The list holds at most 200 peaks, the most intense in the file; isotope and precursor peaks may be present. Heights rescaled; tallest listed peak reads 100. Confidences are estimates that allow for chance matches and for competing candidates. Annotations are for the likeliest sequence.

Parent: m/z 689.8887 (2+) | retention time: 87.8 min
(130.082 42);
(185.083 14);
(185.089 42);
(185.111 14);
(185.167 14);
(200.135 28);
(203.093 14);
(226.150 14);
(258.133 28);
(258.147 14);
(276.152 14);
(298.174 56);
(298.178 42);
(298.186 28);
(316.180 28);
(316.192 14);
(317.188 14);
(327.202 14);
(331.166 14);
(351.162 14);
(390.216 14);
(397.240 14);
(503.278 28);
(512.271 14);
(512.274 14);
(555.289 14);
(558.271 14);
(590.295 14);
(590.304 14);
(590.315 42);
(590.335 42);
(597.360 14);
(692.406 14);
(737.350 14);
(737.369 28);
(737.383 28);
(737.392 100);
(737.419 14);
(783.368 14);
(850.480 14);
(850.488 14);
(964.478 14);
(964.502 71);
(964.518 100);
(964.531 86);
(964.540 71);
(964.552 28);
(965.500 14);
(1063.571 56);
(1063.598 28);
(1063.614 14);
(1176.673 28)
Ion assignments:
ion	m/z
y2 +EK	276.152
y4 +NL	503.278
y5 +S	590.315
y6 +F	737.383
y7 +L	850.480
y8 +N	964.502
y9 +V	1063.571
y10 +L	1176.673
b3 +TTL	316.192
y2-H2O	258.147
b2-H2O	185.089
b3-H2O	298.178
b4-H2O	397.240
b5-NH3	512.271
int. LVN	327.202
Assignment: TTLVNLFSNLEK
Estimated probability: 99%
Other contenders: -
Calculated mass: 1377.7504 Da | Share of listed intensity explained: 30% | Organism: Chlamydomonas reinhardtii | Order not shown by the fragments: N9-L10, E11-K12

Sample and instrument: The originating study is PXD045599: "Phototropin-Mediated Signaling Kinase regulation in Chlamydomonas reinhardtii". The sample comes from Chlamydomonas reinhardtii. enzyme=trypsin. Measurements were performed with TripleTOF 5600 as the instrument.